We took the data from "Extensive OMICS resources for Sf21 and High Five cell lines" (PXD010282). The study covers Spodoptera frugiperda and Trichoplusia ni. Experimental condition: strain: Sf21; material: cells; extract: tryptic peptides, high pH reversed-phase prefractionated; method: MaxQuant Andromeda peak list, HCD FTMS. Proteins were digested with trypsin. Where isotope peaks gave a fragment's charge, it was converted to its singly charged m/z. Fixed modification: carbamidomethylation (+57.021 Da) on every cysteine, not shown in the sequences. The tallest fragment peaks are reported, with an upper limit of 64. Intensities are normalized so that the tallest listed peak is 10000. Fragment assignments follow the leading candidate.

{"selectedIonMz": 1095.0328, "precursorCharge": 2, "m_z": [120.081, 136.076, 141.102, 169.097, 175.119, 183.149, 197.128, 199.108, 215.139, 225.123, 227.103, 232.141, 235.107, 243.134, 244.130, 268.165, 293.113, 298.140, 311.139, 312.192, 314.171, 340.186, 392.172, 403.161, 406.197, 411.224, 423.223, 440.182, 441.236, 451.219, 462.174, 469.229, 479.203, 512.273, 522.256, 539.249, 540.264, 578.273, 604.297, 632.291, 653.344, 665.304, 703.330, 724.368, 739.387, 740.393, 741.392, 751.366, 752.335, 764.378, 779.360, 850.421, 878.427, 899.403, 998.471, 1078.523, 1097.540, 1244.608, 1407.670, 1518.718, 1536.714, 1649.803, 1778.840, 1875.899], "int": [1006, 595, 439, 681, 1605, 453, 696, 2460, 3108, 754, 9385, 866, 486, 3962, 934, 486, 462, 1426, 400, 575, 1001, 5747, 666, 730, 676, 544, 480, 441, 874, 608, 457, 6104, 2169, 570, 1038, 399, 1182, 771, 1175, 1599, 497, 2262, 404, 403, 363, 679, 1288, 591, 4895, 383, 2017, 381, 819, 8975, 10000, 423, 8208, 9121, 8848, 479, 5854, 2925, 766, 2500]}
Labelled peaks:
  175.12 y1 +R
  232.14 y2 +G
  392.17 y3 +C
  479.20 y4 +S
  578.27 y5 +V
  665.30 y6 +S
  752.34 y7 +S
  899.40 y8 +F
  998.47 y9 +V
  1097.54 y10 +V
  1244.61 y11 +F
  1407.67 y12 +Y
  1536.71 y13 +E
  1649.80 y14 +L
  1778.84 y15 +E
  1875.90 y16 +P
  243.13 b2 +EL
  314.17 b3 +A
  411.22 b4 +P
  540.26 b5 +E
  653.34 b6 +L
  462.17 y4-NH3
  225.12 b2-H2O
  522.26 b5-H2O
  764.38 b7-H2O
  215.14 a2
  512.27 a5
  141.10 int. AP-CO
  169.10 int. AP
  199.11 int. PE-CO
  227.10 int. PE
  235.11 int. FS
  293.11 int. EY
  298.14 int. APE
  311.14 int. YF
  340.19 int. PEL
  406.20 int. LEY
  440.18 int. EYF
  469.23 int. PELE
  539.25 int. EYFV
  632.29 int. PELEY
  779.36 int. PELEYF
  120.08 imm F
  136.08 imm Y
Peptide call: ELAPELEYFVVFSSVSCGR, 99%
Mods: only the fixed ones | Chemical formula: C99H149N23O31S | Precursor mass error: -0.0 ppm | Bond coverage: 17 of 18 | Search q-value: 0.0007 | Order taken from the database: E1-L2